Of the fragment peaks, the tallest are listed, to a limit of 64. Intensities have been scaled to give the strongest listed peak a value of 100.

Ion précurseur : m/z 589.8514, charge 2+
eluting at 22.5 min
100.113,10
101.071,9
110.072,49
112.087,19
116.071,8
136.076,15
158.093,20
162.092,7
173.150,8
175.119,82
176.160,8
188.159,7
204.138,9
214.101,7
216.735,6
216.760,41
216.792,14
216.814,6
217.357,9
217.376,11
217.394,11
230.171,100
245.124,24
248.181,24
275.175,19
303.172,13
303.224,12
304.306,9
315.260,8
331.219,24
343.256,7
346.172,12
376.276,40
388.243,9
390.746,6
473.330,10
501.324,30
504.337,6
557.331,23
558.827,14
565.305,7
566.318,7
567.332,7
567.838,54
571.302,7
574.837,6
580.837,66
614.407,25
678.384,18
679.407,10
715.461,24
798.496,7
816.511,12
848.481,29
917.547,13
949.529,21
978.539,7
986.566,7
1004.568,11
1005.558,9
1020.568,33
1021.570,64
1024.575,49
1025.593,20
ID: (tmt)-TGLITTTSR
P(correct): 99%
Intensity explained: 45%
Cleavages seen: 8 of 8
Order not fixed by the main ion series: none
Ions assigned: 112.09 is immonium R-NH3; 158.09 is y1-NH3; 175.12 is y1; 230.17 is cleaved tag; 245.12 is y2-NH3; 303.22 is a1; 331.22 is b1; 346.17 is y3-NH3; 388.24 is b2; 473.33 is a3; 501.32 is b3; 565.31 is y5; 580.84 is p-H2O 2+; 614.41 is b4; 678.38 is y6; 715.46 is b5; 798.50 is b6-H2O; 816.51 is b6; 848.48 is y8; 917.55 is b7; 986.57 is b8-H2O; 1004.57 is b8

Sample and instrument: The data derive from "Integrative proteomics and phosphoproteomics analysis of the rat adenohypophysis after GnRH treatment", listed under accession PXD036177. The sample material stems from Rattus norvegicus. Sample details: material: adenohypophysis; multiplexed conditions: negative control and GnRH (gonadorelin) treated. Protease used: trypsin. Instrument: Q Exactive HF (fragmentation by HCD).